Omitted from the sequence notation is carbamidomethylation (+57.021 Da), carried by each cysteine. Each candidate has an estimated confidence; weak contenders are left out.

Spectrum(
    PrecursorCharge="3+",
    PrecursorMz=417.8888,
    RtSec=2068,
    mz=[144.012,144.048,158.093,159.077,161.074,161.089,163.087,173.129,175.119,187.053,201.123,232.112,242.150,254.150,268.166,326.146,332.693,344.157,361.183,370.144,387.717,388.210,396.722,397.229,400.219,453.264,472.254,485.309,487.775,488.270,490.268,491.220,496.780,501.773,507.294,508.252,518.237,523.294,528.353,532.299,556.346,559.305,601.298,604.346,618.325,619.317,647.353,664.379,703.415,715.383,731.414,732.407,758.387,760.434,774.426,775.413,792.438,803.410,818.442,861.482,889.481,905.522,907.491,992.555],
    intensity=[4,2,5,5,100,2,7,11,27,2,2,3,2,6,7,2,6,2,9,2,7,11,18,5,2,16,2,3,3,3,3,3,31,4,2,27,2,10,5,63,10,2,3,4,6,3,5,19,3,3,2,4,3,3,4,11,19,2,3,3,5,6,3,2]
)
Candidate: [+28.0313]-CASIQK[+28.0313]FGER
Match confidence: uncertain
Lower-ranked matches: [+28.0313]-CASLQK[+28.0313]FGER (uncertain)
Leucine and isoleucine cannot be told apart here.
Peak annotations for the leading candidate: 158.09 -> y1-NH3, 159.08 -> AS internal, 161.07 -> a1, 173.13 -> SI-CO internal, 175.12 -> y1, 201.12 -> SI internal, 232.11 -> a2, 242.15 -> IQ internal, 332.69 -> y5++, 344.16 -> y3-NH3, 361.18 -> y3, 387.72 -> y6-H2O++, 388.21 -> y6-NH3++, 396.72 -> y6++, 400.22 -> ASIQ internal, 453.26 -> y7++, 485.31 -> SIQK[+28.0313] internal, 487.78 -> y8-H2O++, 488.27 -> y8-NH3++, 490.27 -> K[+28.0313]FGE internal, 491.22 -> y4-NH3, 496.78 -> y8++, 508.25 -> y4, 523.29 -> y9-H2O++, 532.30 -> y9++, 647.35 -> y5-NH3, 664.38 -> y5, 774.43 -> y6-H2O, 775.41 -> y6-NH3, 792.44 -> y6, 905.52 -> y7, 992.56 -> y8

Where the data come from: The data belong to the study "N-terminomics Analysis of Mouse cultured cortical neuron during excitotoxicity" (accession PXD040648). Taxonomy: Mus musculus. Recorded for this sample: strain: C57BL/6; material: primary cortical neurons (embryonic, 7 days in vitro); medium: neurobasal medium with B27; extract: N-terminal peptide enrichment (TAILS); fraction: fraction 2. Digestion: trypsin. Acquired on LTQ Orbitrap with HCD.